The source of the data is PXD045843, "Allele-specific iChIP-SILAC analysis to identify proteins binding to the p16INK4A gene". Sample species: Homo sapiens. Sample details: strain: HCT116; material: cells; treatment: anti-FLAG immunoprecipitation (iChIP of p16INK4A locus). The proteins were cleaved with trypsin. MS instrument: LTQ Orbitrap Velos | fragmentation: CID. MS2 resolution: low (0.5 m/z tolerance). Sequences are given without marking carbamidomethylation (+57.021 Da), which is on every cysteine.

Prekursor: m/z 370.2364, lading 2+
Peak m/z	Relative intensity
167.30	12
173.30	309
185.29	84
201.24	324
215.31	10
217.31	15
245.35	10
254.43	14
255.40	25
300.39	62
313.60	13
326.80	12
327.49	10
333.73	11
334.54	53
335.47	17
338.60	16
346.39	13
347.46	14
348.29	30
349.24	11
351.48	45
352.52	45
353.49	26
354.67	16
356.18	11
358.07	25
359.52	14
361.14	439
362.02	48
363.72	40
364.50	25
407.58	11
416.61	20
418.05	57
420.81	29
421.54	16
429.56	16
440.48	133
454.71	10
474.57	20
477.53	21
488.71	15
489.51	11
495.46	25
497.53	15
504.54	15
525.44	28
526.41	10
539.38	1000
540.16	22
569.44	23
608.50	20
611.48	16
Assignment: SLVSVTK[Label:13C(6)], probability 0.95
Modified residues: a heavy SILAC label on K7 | Chemical formula: C26[13C]6H60N8O11 | Monoisotopic mass: 738.4583 Da | Precursor mass error: -0.0 ppm | Bond coverage: 2 of 6 | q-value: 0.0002 | Observed mass: 738.458 Da
Ion assignments: 173.30: a2, 201.24: b2, 300.39: b3, 361.14: prec-H2O 2+, 440.48: y4, 539.38: y5, 569.44: b6-H2O